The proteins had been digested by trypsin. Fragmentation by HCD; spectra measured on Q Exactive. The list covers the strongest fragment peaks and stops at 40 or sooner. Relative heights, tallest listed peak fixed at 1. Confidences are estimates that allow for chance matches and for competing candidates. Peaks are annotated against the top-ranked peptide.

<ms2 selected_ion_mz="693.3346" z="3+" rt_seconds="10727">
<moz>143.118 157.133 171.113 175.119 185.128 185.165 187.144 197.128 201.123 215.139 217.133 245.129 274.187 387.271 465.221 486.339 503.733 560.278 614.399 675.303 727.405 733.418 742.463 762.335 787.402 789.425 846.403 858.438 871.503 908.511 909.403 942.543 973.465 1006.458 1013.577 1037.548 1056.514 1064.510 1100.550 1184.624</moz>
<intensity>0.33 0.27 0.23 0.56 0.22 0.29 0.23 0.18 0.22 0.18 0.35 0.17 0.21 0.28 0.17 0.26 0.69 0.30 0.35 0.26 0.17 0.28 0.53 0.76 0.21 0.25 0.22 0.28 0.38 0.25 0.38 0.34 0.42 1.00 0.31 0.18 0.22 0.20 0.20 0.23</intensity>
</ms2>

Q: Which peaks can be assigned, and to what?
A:
175.119 → y1
245.129 → y4^2
560.278 → y5
675.303 → y6
762.335 → y7
909.403 → y8
1006.458 → y9
503.733 → y9^2
727.405 → b7
858.438 → b8
973.465 → b9
185.165 → a2
197.128 → internal VP

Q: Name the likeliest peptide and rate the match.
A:
1. LVGTDLQMDVPFSDADQAR, 99%

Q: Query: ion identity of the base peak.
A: At m/z 1006.458 the ion is y9, which denotes the last 9 residues (PFSDADQAR), charge 1+.

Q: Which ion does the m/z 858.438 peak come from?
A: Assignment for m/z 858.438: b8, i.e. the first 8 residues (LVGTDLQM), charge 1+.

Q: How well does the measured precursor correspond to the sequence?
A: We calculate m/z 693.3335, so the error is +1.6 ppm.

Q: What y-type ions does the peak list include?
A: y1, y4, y5, y6, y7, y8 and y9.